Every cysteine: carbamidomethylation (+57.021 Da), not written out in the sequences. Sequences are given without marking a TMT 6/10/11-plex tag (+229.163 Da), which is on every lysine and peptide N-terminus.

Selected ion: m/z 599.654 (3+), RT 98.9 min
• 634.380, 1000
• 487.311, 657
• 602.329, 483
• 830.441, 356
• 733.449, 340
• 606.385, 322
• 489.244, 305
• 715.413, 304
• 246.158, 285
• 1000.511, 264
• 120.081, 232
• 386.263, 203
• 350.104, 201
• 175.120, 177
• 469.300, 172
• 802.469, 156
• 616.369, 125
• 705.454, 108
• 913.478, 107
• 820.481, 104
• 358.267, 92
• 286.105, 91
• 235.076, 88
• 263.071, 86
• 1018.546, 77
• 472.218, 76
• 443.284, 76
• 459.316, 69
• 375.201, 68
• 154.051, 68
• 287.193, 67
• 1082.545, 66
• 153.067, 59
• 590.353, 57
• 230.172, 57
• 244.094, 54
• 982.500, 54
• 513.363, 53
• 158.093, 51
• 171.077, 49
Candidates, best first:
  GVTFVSM[Oxidation]DLLNEAR 99%
Modifications: oxidation on M7
Elemental formula: C75[13C]4H130N19[15N]O25S
Monoisotopic mass: 1795.9341 Da
Backbone bonds with an ion: 13 of 13
Protein: NAD-dependent epimerase/dehydratase (Dhaf_4463, B8FVR4)
Position in protein: 44-57
Organism: Desulfitobacterium hafniense
Measured neutral mass: 1795.940 Da
Stretches of unproven order: none
Assigned peaks: 120.081 -> immonium F; 158.093 -> y1-NH3; 175.120 -> y1; 230.172 -> cleaved tag; 235.076 -> int SM[Oxidation]; 244.094 -> int NE; 246.158 -> y2; 263.071 -> int M[Oxidation]D; 287.193 -> b1; 350.104 -> int SM[Oxidation]D; 358.267 -> a2; 375.201 -> y3; 386.263 -> b2; 459.316 -> a3; 469.300 -> b3-H2O; 472.218 -> y4-NH3; 487.311 -> b3; 489.244 -> y4; 602.329 -> y5; 606.385 -> a4; 616.369 -> b4-H2O; 634.380 -> b4; 705.454 -> a5; 715.413 -> y6; 733.449 -> b5; 802.469 -> b6-H2O; 820.481 -> b6; 830.441 -> y7; 913.478 -> y8-CH4SO; 1000.511 -> y9-CH4SO; 1018.546 -> b8-CH4SO; 1082.545 -> b8

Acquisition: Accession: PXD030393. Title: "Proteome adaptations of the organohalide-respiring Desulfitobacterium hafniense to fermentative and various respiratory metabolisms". organism=Desulfitobacterium hafniense DCB-2. Recorded for this sample: strain: DCB-2; material: cells; extract: OFF-Gel peptide fraction; fraction: 02. For digestion, trypsin was used. Instrument: Orbitrap Fusion Lumos, HCD.